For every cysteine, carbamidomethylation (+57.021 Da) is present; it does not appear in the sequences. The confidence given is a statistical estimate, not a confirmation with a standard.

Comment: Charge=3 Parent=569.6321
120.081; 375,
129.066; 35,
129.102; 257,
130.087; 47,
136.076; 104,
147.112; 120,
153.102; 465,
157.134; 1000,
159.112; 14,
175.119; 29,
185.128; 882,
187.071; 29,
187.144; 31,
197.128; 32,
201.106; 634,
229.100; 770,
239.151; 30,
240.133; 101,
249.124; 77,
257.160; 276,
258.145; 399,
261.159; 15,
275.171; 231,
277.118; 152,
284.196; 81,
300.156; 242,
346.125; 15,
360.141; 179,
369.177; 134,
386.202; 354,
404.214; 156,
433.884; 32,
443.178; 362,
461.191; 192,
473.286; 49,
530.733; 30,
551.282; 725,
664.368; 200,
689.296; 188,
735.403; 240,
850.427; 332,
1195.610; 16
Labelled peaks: y(1) +K (147.112); y(2) +Q (275.171); y(3) +E (404.214); y(4) +F (551.282); y(5) +L (664.368); y(6) +A (735.403); y(7) +D (850.427); y(10) +MTL (1195.610); b(2) +AL (185.128); b(3) +V (284.196); y(1)-H2O (129.102); y(1)-NH3 (130.087); y(2)-H2O (257.160); y(2)-NH3 (258.145); y(3)-H2O (386.202); a(2) (157.134); int. DA (187.071); int. VP (197.128); int. PM-CO (201.106); int. PM (229.100); int. FE-CO (249.124); int. LF (261.159); int. FE (277.118); int. LDA (300.156); int. PMM (360.141); int. PMMT (461.191); int. PMMTLD (689.296); immonium F (120.081)
Potential peptides:
1) ALVPMMTLDALFEQK - very high
Chemical formula: C77H127N17O22S2 | Share of listed intensity explained: 85% | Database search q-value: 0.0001 | Measured neutral mass: 1705.874 Da

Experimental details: Taxon: Arabidopsis thaliana. Experimental condition: strain: Col-0; material: roots; treatment: naphthyl acetic acid; dose: 5 µM; time: 3 days after treatment (17 days growth); medium: 0.3x Murashige and Skoog, 1% sucrose, liquid; extract: anti-GFP co-immunoprecipitation of crosslinked microsomes. The digestion used trypsin. Data acquired on Q Exactive.